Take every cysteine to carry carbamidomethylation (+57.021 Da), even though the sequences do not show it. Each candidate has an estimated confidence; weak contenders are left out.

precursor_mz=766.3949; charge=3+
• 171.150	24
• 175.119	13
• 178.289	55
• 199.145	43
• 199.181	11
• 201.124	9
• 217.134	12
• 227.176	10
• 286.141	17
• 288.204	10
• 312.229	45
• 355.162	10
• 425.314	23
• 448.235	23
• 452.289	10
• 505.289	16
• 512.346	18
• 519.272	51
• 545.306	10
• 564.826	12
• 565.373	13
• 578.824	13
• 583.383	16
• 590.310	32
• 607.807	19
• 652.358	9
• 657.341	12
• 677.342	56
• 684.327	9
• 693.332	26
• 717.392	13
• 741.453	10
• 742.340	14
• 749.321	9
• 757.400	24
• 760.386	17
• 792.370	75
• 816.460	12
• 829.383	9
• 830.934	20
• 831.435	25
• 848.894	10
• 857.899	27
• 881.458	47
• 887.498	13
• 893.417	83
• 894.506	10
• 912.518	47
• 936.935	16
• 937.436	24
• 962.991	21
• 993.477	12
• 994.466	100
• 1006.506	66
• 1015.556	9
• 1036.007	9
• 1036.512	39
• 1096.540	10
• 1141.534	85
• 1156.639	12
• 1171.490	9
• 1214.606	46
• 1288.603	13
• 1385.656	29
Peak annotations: y(1) at 175.119 | y(2) at 288.204 | y(3) at 448.235 | y(4) at 519.272 | y(5) at 590.310 | y(6) at 677.342 | y(7) at 792.370 | y(8) at 893.417 | y(9) at 994.466 | y(10) at 1141.534 | y(11) at 1288.603 | y(12) at 1385.656 | y(12) 2+ at 693.332 | y(15) 2+ at 829.383 | y(16) 2+ at 857.899 | y(18) 2+ at 936.935 | y(19) 2+ at 993.477 | b(2) at 199.145 | b(3) at 312.229 | b(4) at 425.314 | b(5) at 512.346 | b(6) at 583.383 | b(8) at 741.453 | b(10) at 912.518 | b(12) at 1156.639 | y(12)-H2O 2+ at 684.327 | y(16)-H2O 2+ at 848.894 | b(6)-H2O at 565.373 | b(10)-H2O at 894.506 | a(2) at 171.150 | precursor-H2O 3+ at 760.386 | int IL-CO at 199.181 | int LS at 201.124 | int IL at 227.176 | y(18) 2+ 13C at 937.436
Match: VVILSAGTGNPFFTTDSAACLR (prob. 0.99)
Share of listed intensity explained: 63%; Backbone bonds with an ion: 19 of 21; Protein's organism: Escherichia coli; Neutral mass: 2296.163 Da; Residues the ladder does not order: G9-N10
Another precursor seems to contribute: QEQQEQEAAELQAVTAIAEGR/3 at m/z 767.04, with y(5) at 545.306 | y(7) at 717.392 | y(8) at 816.460 | y(9) at 887.498 | y(10) at 1015.556 | b(10) at 1171.490

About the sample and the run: This sample is of Escherichia coli origin. Conditions of this sample: fraction: peptide SEC fraction 8. Digestion of the proteins employed trypsin. Acquired on Orbitrap Fusion Lumos with HCD.